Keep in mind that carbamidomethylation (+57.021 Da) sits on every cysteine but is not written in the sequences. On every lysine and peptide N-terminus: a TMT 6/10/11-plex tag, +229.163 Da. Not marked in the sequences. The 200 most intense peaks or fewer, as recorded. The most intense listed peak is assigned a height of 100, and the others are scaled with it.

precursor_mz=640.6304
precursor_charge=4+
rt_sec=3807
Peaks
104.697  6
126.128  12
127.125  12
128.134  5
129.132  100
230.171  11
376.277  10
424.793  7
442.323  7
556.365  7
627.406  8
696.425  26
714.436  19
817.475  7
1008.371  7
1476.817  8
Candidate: VLNASVIPEGQFIDNKK (0.90)
Molecular formula: C108[13C]12H198N25[15N]3O32 | Theoretical neutral mass: 2558.5041 Da | Mass error: -4.5 ppm | Neutral mass: 2558.492 Da | Stretches of unproven order: V1-L2, V6-I7, P8-K16
Ion assignments: 376.277 y1, 817.475 y10^2+, 442.323 b2, 556.365 b3, 627.406 b4, 714.436 b5, 696.425 b5-H2O, 230.171 cleaved tag, 126.128 reporter ion, 127.125 reporter ion, 128.134 reporter ion, 129.132 reporter ion

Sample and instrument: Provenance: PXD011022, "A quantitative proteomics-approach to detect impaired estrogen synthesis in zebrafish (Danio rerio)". Taxon: Danio rerio. The sample: material: testis; time: 21 days exposure. Digest: trypsin. What were the spectra measured on? Q Exactive.